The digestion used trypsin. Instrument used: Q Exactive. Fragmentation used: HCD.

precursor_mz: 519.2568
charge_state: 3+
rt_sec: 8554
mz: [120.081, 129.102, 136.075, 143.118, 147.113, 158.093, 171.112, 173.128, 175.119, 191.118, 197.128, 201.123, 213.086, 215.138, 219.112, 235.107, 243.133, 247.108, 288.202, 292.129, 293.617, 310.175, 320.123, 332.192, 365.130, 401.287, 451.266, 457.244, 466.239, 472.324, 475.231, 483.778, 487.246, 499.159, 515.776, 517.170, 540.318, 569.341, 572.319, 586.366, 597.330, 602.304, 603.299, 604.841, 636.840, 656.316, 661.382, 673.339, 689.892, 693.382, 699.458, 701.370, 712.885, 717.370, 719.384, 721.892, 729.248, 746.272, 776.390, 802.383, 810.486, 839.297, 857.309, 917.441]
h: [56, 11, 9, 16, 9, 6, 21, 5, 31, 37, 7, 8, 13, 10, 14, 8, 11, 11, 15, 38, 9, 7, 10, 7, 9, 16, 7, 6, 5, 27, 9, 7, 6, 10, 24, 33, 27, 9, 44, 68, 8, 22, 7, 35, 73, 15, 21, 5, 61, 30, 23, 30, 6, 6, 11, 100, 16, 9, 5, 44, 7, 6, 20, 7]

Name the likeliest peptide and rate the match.
1. C[+57.0215]PGDSPDQLNALIR (prob. 99%)

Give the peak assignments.
158.093 (y(1)-17) | 175.119 (y(1)) | 288.202 (y(2)) | 401.287 (y(3)) | 472.324 (y(4)) | 499.159 (b(5)-18) | 517.170 (b(5)) | 569.341 (y(5)-17) | 586.366 (y(5)) | 729.248 (b(7)) | 810.486 (y(7)-17) | 839.297 (b(8)-18) | 857.309 (b(8))